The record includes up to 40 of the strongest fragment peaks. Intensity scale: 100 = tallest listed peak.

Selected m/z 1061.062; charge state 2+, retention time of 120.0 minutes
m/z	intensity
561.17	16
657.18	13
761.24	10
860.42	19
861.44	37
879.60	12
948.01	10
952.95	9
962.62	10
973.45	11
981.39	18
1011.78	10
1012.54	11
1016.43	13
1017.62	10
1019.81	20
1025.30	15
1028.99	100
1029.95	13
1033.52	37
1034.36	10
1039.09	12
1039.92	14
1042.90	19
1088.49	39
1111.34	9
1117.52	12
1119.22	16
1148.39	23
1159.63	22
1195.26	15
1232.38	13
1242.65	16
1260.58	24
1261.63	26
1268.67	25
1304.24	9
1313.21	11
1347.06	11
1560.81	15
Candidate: [TMT6plex]-SEDAEVLDATPSGIMK[TMT6plex]
How sure: 90%
Mods: a TMT 6/10/11-plex tag on the N-terminus and a TMT 6/10/11-plex tag on K16
Molecular formula: C85[13C]8H155N19[15N]2O32S
Bonds covered: 7 of 15
Assignments: b(3) 561.17; b(5) 761.24; b(6) 860.42; y(6) 861.44; y(7) 962.62; b(7) 973.45; y(8) 1033.52; y(8) M+1 1034.36; b(8) 1088.49; b(9) 1159.63; b(10)-H2O 1242.65; b(10) 1260.58; y(10) 1261.63; y(13) 1560.81

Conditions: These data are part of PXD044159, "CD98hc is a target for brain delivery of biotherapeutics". The sample originates from Homo sapiens. Protein cleavage by trypsin. MS instrument: Orbitrap Fusion | fragmentation: CID. Fragments were measured at unit resolution, so match them within 0.5 m/z.